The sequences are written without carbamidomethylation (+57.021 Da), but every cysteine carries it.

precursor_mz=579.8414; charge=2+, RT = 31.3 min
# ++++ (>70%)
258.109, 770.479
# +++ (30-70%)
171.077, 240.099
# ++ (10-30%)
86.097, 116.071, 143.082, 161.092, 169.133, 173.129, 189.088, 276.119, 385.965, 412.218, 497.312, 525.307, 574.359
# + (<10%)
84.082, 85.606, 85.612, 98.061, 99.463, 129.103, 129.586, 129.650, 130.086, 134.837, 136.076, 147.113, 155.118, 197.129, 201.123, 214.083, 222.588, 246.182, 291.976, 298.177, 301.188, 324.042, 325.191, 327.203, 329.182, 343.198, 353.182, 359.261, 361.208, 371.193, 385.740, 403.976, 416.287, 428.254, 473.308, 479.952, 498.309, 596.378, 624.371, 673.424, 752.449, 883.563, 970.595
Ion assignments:
y1 +K: 147.11
y2 +V: 246.18
y3 +I: 359.26
y4 +G: 416.29
y5 +G: 473.31
y6 +T: 574.36
y7 +V: 673.42
y8 +P: 770.48
y8(2+): 385.74
y9 +L: 883.56
y10 +S: 970.60
b2 +ST: 189.09
b3 +S: 276.12
y1-H2O: 129.10
y1-NH3: 130.09
b2-H2O: 171.08
b3-H2O: 258.11
b4-H2O: 371.19
a2: 161.09
int(PV-CO): 169.13
int(SL-CO): 173.13
int(PV): 197.13
int(SL): 201.12
int(SLP): 298.18
int(GGIV): 327.20
int(TGGI): 329.18
int(PVTGG): 412.22
int(PVTGGI): 525.31
imm. K-NH3: 84.08
imm. L/I: 86.10
Top candidate: STSLPVTGGIVK (confidence 0.99)
Mods: none
Elemental formula: C51H91N13O17
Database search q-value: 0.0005
Source protein: Glutamate synthase [NADH] (SMACR_02431, A0A8S8ZNE8)
Species: Sordaria macrospora
Neutral mass: 1157.668 Da
Order not fixed by the main ion series: S1-T2

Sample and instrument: The material is from Sordaria macrospora. Sample conditions: genotype: wild type; medium: SWG medium. The protease used was trypsin. Precursors were fragmented using HCD; instrument: Q Exactive HF.